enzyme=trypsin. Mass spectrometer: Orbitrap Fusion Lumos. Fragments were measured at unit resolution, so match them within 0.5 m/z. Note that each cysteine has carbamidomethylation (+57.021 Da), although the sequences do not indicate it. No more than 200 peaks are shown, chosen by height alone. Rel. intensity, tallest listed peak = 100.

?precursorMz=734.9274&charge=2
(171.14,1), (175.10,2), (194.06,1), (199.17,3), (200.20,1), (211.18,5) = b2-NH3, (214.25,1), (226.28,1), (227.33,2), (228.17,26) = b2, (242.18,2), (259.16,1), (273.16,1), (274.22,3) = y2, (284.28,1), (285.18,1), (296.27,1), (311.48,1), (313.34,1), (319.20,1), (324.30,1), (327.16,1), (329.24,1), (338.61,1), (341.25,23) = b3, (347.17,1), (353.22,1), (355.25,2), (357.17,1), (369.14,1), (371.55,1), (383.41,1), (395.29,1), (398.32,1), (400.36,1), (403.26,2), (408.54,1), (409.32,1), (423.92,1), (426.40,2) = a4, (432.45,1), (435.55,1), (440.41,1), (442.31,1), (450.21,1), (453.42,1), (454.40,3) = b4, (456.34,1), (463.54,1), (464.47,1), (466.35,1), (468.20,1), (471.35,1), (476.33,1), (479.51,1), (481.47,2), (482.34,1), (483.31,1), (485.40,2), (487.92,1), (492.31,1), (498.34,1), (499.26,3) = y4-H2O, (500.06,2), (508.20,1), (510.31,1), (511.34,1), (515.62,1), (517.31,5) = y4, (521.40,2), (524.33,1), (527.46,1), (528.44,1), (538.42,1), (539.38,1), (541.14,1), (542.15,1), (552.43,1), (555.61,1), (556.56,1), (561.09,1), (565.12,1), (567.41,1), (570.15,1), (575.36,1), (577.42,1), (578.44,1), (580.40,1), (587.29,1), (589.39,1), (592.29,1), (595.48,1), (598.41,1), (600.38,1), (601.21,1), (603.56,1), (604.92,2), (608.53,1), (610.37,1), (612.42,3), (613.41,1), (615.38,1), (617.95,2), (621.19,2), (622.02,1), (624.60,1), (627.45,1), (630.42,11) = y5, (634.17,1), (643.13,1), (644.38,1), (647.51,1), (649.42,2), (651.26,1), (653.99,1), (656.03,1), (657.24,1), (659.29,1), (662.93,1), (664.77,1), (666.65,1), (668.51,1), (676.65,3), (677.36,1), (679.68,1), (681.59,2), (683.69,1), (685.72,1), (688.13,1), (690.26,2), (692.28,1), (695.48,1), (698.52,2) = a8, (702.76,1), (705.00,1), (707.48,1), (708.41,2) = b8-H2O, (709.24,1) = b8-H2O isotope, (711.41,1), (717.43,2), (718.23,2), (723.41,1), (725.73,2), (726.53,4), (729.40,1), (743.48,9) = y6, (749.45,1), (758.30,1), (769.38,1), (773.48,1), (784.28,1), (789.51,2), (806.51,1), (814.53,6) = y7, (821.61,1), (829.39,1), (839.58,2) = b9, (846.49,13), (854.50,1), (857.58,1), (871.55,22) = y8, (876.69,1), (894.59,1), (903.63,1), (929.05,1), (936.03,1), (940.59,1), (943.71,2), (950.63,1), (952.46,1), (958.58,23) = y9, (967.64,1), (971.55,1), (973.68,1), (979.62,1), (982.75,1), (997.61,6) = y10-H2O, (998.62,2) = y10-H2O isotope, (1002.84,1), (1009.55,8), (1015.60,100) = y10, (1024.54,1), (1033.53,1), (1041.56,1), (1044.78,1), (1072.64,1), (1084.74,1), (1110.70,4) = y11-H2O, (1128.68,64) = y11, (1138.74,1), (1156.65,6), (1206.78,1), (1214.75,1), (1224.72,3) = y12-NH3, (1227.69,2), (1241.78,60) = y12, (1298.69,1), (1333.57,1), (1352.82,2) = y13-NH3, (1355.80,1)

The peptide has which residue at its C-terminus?
Arginine, symbol R.

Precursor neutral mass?
Take the m/z, subtract 1.00728, multiply what remains by 2, and you get 1467.840 Da.

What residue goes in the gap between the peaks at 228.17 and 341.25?
The difference is 113.08, which corresponds to leucine or isoleucine (L/I), residue mass 113.08.

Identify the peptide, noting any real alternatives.
* VQLLGSGAILNEVR, 0.99

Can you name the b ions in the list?
b2, b3, b4 and b9.

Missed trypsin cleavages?
No, none.

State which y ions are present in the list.
y2, y4, y5, y6, y7, y8, y9, y10, y11 and y12.